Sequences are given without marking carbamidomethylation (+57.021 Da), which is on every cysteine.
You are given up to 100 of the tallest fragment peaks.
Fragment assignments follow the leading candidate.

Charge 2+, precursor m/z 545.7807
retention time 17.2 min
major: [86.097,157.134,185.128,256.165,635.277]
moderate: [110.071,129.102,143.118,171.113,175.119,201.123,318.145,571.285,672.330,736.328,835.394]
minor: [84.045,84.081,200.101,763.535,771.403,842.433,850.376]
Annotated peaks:
mz,ion
86.10,imm L/I
143.12,int. AV-CO
157.13,a2
171.11,int. AV
175.12,y1
185.13,b2
201.12,int. VT
256.17,b3
318.15,y5++
571.29,y5-CH4SO
635.28,y5
672.33,y6-CH4SO
736.33,y6
771.40,y7-CH4SO
835.39,y7
842.43,y8-CH4SO
First choice: LAAVTPDM[+15.9949]TR (confidence 99%)
Formula: C45H79N13O16S | Monoisotopic mass: 1089.5488 Da | Share of listed intensity explained: 88% | From protein: 5-methyltetrahydropteroyltriglutamate--homocysteine methyltransferase (metE, Q9AAW1) | Species: Caulobacter vibrioides | Order taken from the database: L1-A2, P6-T9

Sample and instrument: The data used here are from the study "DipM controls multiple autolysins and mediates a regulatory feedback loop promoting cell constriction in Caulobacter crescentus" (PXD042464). The sample is from Caulobacter vibrioides. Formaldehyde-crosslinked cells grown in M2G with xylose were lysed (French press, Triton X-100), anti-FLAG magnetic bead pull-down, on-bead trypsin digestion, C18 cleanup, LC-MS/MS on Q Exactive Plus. The sample: strain: NA1000 derivative; material: cells; extract: anti-FLAG co-immunoprecipitation after formaldehyde crosslinking. Digest: trypsin. Instrument used: Q Exactive Plus. Fragmentation used: HCD.